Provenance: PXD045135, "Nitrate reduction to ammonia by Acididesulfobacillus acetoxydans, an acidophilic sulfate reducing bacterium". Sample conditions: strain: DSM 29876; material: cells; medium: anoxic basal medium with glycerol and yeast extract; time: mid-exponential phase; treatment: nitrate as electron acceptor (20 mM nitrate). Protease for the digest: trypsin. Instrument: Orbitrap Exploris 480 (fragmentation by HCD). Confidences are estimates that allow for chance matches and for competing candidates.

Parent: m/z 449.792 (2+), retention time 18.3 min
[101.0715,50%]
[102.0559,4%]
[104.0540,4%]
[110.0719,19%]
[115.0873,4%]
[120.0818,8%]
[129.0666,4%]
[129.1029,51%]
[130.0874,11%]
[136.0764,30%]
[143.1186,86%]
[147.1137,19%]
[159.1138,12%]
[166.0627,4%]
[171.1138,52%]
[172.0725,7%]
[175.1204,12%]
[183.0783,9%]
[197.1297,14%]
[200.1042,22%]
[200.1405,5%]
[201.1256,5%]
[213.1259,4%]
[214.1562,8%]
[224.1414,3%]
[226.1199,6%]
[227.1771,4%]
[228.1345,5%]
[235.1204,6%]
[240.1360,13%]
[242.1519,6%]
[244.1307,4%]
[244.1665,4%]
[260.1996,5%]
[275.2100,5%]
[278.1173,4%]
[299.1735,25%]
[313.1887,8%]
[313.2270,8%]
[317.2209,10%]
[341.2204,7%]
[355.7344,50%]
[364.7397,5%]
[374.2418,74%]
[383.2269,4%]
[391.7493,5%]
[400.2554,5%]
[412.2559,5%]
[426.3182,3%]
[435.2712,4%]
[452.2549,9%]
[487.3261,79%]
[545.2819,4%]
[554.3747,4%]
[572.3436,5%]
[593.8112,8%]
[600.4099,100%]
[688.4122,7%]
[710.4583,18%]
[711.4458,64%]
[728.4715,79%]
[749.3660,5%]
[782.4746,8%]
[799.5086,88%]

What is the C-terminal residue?
Lysine (K)

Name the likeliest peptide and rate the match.
1) VAQIIGGLK (confidence 99%)

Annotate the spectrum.
y1 +K = 147.1137 | y2 +L = 260.1996 | y3 +G = 317.2209 | y4 +G = 374.2418 | y5 +I = 487.3261 | y5²⁺ = 244.1665 | y6 +I = 600.4099 | y7 +Q = 728.4715 | y7²⁺ = 364.7397 | y8 +A = 799.5086 | y8²⁺ = 400.2554 | b2 +VA = 171.1138 | b3 +Q = 299.1735 | b4 +I = 412.2559 | y1-H2O = 129.1029 | y1-NH3 = 130.0874 | y7-NH3 = 711.4458 | y8-NH3 = 782.4746 | y8-NH3²⁺ = 391.7493 | a2 = 143.1186 | internal AQ = 200.1042 | internal QI-CO = 214.1562 | internal II = 227.1771 | internal IGG = 228.1345 | internal QI = 242.1519 | internal AQI = 313.1887 | internal IIGG = 341.2204 | imm Q = 101.0715